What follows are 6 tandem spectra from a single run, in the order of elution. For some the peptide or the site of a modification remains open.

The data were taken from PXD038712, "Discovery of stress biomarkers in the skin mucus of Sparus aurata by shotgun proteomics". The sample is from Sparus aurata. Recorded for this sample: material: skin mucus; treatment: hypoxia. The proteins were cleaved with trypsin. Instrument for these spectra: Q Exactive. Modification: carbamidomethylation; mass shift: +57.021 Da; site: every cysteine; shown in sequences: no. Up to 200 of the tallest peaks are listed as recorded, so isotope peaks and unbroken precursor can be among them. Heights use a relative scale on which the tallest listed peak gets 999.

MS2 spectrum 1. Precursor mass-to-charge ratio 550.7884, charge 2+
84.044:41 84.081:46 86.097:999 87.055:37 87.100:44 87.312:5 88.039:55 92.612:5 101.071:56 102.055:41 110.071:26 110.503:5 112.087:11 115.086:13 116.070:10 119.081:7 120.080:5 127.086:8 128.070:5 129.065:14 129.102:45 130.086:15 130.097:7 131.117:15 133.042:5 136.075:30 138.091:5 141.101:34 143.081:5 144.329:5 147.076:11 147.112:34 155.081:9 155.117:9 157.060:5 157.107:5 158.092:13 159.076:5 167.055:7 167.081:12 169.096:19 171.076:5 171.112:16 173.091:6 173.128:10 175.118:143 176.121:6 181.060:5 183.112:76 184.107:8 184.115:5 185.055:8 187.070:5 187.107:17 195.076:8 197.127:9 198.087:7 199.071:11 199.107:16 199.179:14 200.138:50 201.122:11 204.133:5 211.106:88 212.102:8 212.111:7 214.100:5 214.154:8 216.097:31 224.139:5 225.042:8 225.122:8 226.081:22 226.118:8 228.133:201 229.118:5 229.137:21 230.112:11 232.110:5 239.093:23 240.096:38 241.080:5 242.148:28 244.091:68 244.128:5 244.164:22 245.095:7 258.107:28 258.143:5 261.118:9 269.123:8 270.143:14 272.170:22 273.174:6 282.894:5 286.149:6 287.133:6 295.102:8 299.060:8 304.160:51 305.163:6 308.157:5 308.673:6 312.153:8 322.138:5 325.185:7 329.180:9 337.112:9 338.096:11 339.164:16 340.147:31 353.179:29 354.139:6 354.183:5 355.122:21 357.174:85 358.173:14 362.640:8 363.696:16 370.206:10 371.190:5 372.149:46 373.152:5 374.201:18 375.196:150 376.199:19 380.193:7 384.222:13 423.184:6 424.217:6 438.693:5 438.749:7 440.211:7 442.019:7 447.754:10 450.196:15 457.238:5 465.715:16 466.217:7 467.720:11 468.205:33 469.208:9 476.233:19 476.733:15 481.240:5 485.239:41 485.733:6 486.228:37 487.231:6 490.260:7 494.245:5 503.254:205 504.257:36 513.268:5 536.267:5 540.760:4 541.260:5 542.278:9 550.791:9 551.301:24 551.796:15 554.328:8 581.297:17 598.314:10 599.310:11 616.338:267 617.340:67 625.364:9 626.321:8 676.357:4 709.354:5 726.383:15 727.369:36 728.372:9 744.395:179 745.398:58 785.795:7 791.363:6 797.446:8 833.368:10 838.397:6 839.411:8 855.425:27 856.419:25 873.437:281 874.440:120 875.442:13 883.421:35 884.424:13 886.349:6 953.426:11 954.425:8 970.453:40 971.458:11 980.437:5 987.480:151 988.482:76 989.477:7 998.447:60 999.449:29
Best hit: LNEQIQQ[Deamidated]AR (confidence 0.65); or LNQEIQQ[Deamidated]AR (confidence 0.05); or something else (confidence 0.30)
The order of two neighbouring residues is in doubt.
Neutral mass: 1099.562 Da
Fragment annotation (top candidate): 84.044: Imm-E-H2O, 86.097: Imm-L/I, 87.055: Imm-N, 87.100: Imm-L/I 13C, 101.071: Imm-Q, 102.055: Imm-E, 112.087: Imm-R-NH3, 157.107: y1-H2O, 158.092: y1-NH3, 175.118: y1, 176.121: y1 13C, 200.138: a2, 211.106: b2-NH3, 212.111: b2-NH3 13C, 214.154: internal QI-CO, 216.097: internal NE-CO, 226.081: internal NE-H2O, 228.133: b2, 229.137: b2 13C, 230.112: internal EQ-CO, 240.096: internal EQ-H2O, 242.148: internal QI, 244.091: internal NE, 245.095: internal NE 13C, 258.107: internal EQ, 308.673: y5 2+, 329.180: a3, 339.164: b3-H2O, 340.147: b3-NH3, 353.179: internal EQI-H2O, 354.139: internal NEQ-H2O, 354.183: internal EQI-H2O 13C, 357.174: b3, 370.206: internal QIQ, 371.190: internal EQI, 372.149: internal NEQ, 373.152: internal NEQ 13C, 375.196: y3, 376.199: y3 13C, 468.205: b4-NH3, 469.208: b4-NH3 13C, 485.733: y8-NH3 2+, 486.228: y4-NH3, 487.231: y4-NH3 13C, 494.245: y8 2+, 503.254: y4, 504.257: y4 13C, 598.314: b5, 599.310: y5-NH3, 616.338: y5, 617.340: y5 13C, 709.354: b6-NH3, 727.369: y6-NH3, 728.372: y6-NH3 13C, 744.395: y6, 745.398: y6 13C, 873.437: y7, 874.440: y7 13C, 875.442: y7 13C2, 970.453: y8-NH3, 971.458: y8-NH3 13C, 987.480: y8, 988.482: y8 13C

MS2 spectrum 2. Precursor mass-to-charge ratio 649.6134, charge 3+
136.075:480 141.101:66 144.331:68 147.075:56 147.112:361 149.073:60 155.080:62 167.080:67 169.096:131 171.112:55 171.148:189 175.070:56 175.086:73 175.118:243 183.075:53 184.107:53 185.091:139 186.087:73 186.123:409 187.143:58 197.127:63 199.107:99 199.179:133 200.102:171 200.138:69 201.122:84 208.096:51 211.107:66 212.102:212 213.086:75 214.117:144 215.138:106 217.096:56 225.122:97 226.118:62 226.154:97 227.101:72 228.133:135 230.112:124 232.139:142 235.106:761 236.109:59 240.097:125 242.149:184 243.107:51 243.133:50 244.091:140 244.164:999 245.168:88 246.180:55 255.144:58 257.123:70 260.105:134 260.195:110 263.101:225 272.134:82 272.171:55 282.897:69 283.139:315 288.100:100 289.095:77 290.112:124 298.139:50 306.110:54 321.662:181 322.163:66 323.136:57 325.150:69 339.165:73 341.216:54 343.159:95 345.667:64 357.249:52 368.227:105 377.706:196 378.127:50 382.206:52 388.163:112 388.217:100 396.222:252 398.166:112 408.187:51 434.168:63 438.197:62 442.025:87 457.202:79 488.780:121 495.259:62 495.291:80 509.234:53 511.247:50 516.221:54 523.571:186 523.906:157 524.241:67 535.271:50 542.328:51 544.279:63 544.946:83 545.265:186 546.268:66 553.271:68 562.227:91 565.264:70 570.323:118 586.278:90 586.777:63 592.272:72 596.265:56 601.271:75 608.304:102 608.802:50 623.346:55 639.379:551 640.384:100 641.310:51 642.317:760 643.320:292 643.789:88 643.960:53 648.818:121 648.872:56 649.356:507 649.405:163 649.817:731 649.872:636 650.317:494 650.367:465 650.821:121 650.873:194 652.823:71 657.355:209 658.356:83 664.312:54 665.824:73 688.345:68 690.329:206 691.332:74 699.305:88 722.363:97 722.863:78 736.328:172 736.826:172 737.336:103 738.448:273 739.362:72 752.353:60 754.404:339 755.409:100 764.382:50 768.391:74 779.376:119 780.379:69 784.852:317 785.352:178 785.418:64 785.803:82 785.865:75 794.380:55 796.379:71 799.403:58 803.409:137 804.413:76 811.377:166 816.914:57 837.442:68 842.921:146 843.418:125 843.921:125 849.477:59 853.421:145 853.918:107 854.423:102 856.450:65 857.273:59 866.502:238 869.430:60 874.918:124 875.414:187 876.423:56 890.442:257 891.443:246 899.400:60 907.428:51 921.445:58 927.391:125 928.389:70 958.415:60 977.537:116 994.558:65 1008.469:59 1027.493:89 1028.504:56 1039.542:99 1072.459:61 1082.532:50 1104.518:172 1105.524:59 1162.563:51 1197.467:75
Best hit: DFDPGQDTYQHPPSEGR selected as M+1 (confidence 0.99)
Mods: none
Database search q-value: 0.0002
Species: Sparus aurata
Neutral mass: 1945.818 Da (M+1 peak)
Fragment annotation: 136.075: Imm-Y, 175.118: y1, 232.139: y2, 235.106: a2, 236.109: a2 13C, 263.101: b2, 283.139: internal PGQ, 321.662: y6 2+, 322.163: y6 2+ 13C, 378.127: b3, 398.166: internal DPGQ, 523.571: y14 3+, 523.906: y14 3+ 13C, 524.241: y14 3+ 13C2, 545.265: y5, 546.268: y5 13C, 586.278: y10 2+, 586.777: y10 2+ 13C, 642.317: y6, 643.320: y6 13C, 643.789: y11 2+, 699.305: y12-NH3 2+, 736.328: y13 2+, 736.826: y13 2+ 13C, 779.376: y7, 780.379: y7 13C, 784.852: y14 2+, 785.352: y14 2+ 13C, 907.428: y8

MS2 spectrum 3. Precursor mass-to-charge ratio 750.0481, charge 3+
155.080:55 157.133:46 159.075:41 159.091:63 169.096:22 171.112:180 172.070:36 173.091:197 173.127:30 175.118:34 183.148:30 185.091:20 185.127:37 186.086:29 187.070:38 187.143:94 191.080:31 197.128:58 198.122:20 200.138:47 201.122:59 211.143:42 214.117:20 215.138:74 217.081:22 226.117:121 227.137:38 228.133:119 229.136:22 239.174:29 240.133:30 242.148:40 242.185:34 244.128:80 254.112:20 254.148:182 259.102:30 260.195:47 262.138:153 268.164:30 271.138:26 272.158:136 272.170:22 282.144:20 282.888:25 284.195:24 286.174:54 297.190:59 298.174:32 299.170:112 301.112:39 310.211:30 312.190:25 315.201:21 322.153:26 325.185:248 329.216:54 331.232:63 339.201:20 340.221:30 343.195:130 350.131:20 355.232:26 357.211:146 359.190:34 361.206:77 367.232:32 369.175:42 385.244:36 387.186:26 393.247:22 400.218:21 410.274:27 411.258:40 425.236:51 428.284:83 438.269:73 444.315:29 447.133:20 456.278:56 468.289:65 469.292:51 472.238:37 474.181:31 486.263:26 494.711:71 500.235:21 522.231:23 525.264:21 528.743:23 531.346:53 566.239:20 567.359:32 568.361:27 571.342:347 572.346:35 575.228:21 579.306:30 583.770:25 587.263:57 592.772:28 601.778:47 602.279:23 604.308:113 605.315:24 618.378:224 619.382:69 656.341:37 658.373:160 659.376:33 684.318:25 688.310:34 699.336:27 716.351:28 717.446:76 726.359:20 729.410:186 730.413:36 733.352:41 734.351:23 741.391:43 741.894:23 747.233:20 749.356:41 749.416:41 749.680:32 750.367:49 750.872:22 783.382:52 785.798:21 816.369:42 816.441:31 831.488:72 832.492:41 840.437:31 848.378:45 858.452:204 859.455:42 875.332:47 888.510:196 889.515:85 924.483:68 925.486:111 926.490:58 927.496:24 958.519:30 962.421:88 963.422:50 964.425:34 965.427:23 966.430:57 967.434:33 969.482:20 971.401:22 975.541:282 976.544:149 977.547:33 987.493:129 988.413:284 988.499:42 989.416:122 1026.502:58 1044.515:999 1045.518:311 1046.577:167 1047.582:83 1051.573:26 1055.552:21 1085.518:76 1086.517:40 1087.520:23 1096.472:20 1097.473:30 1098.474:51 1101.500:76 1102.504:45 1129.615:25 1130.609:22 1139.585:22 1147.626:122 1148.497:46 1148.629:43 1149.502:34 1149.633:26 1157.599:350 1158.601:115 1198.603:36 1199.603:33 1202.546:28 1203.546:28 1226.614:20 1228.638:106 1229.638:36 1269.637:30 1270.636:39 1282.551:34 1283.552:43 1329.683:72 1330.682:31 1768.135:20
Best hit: IKDDDTQGDITASGNVSSLAIK (confidence 0.99)
Mods: none
Mass error: -0.3 ppm
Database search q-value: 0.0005
Species: Sparus aurata
Neutral mass: 2247.122 Da
Fragment annotation: 242.185: b2, 254.148: internal SLA-H2O, 259.102: internal SGN, 260.195: y2, 268.164: internal ITA-H2O, 271.138: internal GNV, 272.158: internal SLA, 286.174: internal ITA, 301.112: internal QGD, 329.216: a3, 331.232: y3, 339.201: b3-H2O, 357.211: b3, 359.190: internal SSLA, 385.244: internal SLAI, 387.186: internal GDIT, 444.315: y4, 447.133: internal DDDT, 472.238: b4, 474.181: internal KDDD, 494.711: b9 2+, 531.346: y5, 587.263: b5, 592.772: b11-H2O 2+, 601.778: b11 2+, 602.279: b11 2+ 13C, 618.378: y6, 619.382: y6 13C, 688.310: b6, 717.446: y7, 816.369: b7, 831.488: y8, 832.492: y8 13C, 888.510: y9, 889.515: y9 13C, 958.519: y10-NH3, 975.541: y10, 976.544: y10 13C, 977.547: y10 13C2, 988.413: b9, 989.416: b9 13C, 1046.577: y11, 1047.582: y11 13C, 1101.500: b10, 1102.504: b10 13C, 1129.615: y12-H2O, 1130.609: y12-H2O 13C, 1147.626: y12, 1148.629: y12 13C, 1149.633: y12 13C2, 1202.546: b11, 1203.546: b11 13C

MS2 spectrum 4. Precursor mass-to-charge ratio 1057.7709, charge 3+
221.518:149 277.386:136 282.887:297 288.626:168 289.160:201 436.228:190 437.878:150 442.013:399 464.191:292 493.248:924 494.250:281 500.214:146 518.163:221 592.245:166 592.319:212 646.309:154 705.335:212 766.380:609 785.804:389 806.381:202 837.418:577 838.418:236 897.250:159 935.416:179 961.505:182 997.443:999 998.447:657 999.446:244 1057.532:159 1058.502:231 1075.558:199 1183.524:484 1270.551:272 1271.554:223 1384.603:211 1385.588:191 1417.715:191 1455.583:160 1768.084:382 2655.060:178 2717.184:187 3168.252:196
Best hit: YYHQLTEGCGNESCSNSWCASSVGFNR selected as M+1 (confidence 0.95)
Mods: only the fixed ones
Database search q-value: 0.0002
Species: Sparus aurata
Neutral mass: 3170.291 Da (M+1 peak)
Fragment annotation: 289.160: y2, 436.228: y3, 464.191: b3, 493.248: y4, 494.250: y4 13C, 592.245: b4, 592.319: y5, 705.335: b5, 766.380: y7, 806.381: b6, 837.418: y8, 838.418: y8 13C, 935.416: b7, 997.443: y9, 998.447: y9 13C, 999.446: y9 13C2, 1183.524: y10, 1270.551: y11, 1271.554: y11 13C, 1384.603: y12

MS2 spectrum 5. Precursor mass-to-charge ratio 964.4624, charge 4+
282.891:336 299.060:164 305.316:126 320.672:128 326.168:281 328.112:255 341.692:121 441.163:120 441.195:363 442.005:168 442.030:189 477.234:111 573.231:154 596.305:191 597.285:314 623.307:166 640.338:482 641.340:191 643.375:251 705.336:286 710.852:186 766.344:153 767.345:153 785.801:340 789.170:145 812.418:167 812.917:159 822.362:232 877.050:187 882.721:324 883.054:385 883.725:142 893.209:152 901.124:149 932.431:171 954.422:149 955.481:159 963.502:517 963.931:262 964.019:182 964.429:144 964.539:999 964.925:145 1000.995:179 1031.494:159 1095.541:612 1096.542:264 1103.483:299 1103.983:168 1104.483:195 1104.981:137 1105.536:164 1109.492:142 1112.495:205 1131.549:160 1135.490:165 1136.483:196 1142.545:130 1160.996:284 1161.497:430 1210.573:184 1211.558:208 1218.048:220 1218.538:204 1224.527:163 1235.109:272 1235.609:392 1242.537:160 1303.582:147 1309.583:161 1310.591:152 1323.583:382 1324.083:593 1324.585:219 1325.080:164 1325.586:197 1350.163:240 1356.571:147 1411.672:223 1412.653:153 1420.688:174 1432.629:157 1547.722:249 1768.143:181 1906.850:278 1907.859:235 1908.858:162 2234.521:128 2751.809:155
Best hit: LVTVECGRPMFQEPMMPGTPSSPLDPTEQPGPQNK selected as M+2 (confidence 0.60); or something else (confidence 0.40)
Neutral mass: 3853.820 Da (M+2 peak)
Fragment annotation: 320.672: y6 2+, 326.168: internal PLD, 597.285: internal PSSPLD, 623.307: y6-NH3, 640.338: y6, 641.340: y6 13C, 710.852: y13 2+, 1095.541: y10, 1096.542: y10 13C, 1210.573: y11, 1218.048: y23 2+, 1420.688: y13, 1547.722: b13, 1906.850: b16, 1907.859: b16 13C, 1908.858: b16 13C2

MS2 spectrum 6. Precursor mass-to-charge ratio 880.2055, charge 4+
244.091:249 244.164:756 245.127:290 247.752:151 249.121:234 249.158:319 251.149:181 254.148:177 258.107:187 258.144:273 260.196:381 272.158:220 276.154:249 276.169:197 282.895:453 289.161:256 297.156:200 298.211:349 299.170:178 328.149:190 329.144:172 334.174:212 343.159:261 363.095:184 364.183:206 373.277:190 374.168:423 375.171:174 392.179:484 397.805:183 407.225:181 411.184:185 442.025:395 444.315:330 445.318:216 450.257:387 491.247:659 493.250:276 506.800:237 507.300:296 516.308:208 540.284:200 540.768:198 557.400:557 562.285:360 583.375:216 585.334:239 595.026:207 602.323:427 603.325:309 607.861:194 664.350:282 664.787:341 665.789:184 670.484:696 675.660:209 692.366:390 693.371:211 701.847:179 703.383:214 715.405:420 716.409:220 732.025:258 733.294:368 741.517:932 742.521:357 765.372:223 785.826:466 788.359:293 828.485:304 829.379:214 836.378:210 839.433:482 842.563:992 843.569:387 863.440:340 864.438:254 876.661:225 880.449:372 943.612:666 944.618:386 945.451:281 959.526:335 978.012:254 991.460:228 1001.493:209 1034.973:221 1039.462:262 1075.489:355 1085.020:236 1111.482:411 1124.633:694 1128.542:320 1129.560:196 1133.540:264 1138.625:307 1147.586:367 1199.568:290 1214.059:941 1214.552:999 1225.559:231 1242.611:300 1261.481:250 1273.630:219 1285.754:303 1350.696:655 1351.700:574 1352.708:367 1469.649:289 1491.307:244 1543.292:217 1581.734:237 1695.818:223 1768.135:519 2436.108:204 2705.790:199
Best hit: VFKEEYGEELEDIIKDETSGDFTTALLALLK selected as M+1 (confidence 0.90)
Mods: none
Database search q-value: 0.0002
Species: Sparus aurata
Neutral mass: 3516.793 Da (M+1 peak)
Fragment annotation: 260.196: y2, 298.211: internal ALL, 373.277: y3, 444.315: y4, 557.400: y5, 670.484: y6, 741.517: y7, 742.521: y7 13C, 836.378: b7-NH3, 839.433: y16-NH3 2+, 842.563: y8, 843.569: y8 13C, 943.612: y9, 944.618: y9 13C, 959.526: y18-H2O 2+, 1075.489: b18-H2O 2+, 1111.482: b9, 1214.059: b21 2+, 1214.552: b21 2+ 13C, 1581.734: b13